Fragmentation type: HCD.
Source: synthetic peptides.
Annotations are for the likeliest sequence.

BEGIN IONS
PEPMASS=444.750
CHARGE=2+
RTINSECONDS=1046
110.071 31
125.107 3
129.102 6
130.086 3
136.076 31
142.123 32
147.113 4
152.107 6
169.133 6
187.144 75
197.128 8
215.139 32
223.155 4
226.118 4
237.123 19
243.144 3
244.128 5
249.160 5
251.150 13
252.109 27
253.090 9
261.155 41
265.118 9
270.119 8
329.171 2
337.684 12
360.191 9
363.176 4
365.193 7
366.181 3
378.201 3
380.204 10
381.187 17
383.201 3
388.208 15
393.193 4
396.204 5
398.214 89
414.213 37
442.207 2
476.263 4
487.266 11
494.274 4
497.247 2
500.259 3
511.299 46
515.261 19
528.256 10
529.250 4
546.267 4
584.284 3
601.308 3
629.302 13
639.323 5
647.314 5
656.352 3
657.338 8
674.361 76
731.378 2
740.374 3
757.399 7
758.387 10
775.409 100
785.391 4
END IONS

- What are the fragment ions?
  147.113 = y(1) +K, 261.155 = y(2) +N, 398.214 = y(3) +H, 511.299 = y(4) +L, 674.361 = y(5) +Y, 337.684 = y(5)²⁺, 775.409 = y(6) +T, 388.208 = y(6)²⁺, 215.139 = b(2) +IT, 378.201 = b(3) +Y, 129.102 = y(1)-H2O, 130.086 = y(1)-NH3, 243.144 = y(2)-H2O, 244.128 = y(2)-NH3, 380.204 = y(3)-H2O, 381.187 = y(3)-NH3, 494.274 = y(4)-NH3, 657.338 = y(5)-NH3, 329.171 = y(5)-NH3²⁺, 757.399 = y(6)-H2O, 758.387 = y(6)-NH3, 197.128 = b(2)-H2O, 360.191 = b(3)-H2O, 187.144 = a(2), 223.155 = int LH-CO, 237.123 = int TY-CO, 251.150 = int LH, 252.109 = int HN, 265.118 = int TY, 365.193 = int LHN, 414.213 = int YLH, 515.261 = int TYLH, 528.256 = int YLHN, 110.071 = imm H, 136.076 = imm Y

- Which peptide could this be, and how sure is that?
  ITYLHNK
ID confidence: secure, 99%
Also possible: none close

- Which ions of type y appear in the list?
  y1, y2, y3, y4, y5 and y6.

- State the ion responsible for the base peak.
  m/z 775.409, ion y(6), the last 6 residues (TYLHNK), charge 1+.

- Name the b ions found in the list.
  b2 and b3.

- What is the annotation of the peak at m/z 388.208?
  m/z 388.208 is y(6)²⁺: the last 6 residues (TYLHNK), charge 2+.